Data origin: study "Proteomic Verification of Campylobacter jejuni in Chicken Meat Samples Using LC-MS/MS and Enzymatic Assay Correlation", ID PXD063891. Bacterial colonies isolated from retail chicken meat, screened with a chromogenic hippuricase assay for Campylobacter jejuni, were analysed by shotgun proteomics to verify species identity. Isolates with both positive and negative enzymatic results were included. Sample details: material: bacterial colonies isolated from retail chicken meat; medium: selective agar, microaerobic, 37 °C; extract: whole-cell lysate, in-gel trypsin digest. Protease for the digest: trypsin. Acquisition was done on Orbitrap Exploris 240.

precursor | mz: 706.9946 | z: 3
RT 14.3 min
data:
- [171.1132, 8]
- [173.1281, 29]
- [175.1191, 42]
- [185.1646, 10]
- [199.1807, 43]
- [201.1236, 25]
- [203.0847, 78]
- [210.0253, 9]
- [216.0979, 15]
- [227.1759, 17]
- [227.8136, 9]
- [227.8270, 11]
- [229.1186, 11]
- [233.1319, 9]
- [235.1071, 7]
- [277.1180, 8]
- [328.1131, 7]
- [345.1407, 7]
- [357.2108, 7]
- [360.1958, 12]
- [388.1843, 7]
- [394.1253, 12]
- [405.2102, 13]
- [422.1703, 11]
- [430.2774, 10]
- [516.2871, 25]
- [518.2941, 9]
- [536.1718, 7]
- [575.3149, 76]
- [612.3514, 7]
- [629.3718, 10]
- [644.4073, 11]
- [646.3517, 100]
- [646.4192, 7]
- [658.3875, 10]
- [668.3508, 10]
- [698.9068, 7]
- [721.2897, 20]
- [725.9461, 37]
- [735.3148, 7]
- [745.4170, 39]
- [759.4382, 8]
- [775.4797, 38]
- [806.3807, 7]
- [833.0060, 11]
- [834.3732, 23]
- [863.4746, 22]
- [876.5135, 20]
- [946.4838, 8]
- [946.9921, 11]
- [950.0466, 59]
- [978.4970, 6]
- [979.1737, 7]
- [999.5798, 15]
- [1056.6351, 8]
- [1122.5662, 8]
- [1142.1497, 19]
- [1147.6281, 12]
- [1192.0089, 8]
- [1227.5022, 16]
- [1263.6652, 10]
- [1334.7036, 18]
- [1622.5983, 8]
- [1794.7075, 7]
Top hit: M(+15.99)IVMDDIYDDFVAGLTER
Estimated confidence: medium, 70%
Alternatives: M(+15.99)IVMDDIYDDFVAGITER - very low, 30%
The sequence fits with Ile and with Leu.
Peak labels (top candidate): {"646.3517": "y6", "575.3149": "y5", "175.1191": "y1", "745.4170": "y7", "834.3732": "b7", "721.2897": "b6", "1227.5022": "b10", "405.2102": "y3", "360.1958": "b3", "394.1253": "internal-YDD", "518.2941": "y4", "233.1319": "a2", "806.3807": "a7", "388.1843": "y3-NH3"}
Likely also present: LIVEESIAEEFVDKLVER [z=3] - b2 227.1759, y5 644.4073, y6 759.4382, y10 1263.6652, y11 1334.7036